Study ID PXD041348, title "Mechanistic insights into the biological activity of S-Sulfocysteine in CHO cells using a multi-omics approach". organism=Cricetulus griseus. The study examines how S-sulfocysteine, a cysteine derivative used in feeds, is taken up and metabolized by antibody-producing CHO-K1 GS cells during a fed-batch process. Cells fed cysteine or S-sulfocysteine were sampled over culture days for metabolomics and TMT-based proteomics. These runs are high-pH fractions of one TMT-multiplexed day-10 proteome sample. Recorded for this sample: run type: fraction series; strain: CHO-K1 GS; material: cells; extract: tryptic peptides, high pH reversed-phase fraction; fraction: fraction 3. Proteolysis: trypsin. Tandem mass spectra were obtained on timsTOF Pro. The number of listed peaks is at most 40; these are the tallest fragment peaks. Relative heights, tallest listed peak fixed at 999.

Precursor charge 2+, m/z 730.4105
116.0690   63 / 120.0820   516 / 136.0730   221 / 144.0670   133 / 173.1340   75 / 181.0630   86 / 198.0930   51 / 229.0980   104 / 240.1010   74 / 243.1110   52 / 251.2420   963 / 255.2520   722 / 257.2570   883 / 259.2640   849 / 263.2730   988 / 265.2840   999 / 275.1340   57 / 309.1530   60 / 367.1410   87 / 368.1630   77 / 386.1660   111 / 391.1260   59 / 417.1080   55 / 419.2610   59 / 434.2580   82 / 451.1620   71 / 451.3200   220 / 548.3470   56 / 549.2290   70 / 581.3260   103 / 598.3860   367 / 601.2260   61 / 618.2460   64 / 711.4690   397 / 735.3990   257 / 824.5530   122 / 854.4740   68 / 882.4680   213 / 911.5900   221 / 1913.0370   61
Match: [Acetyl]-TNQYSILFK[TMTpro]
How sure: high
Could also be: none in contention
Calculated mass: 1458.8043 Da; Error: +1.5 ppm; Matched intensity: 26%; Bond coverage: 7 of 8; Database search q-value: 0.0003; Measured neutral mass: 1458.806 Da
Matched peaks: 120.08 -> imm. F, 711.47 -> y3, 598.39 -> y2, 911.59 -> y5, 136.07 -> imm. Y, 451.32 -> y1, 144.07 -> b1, 824.55 -> y4, 386.17 -> b3, 240.10 -> b2-H2O, 549.23 -> b4, 618.25 -> b5-H2O, 116.07 -> a1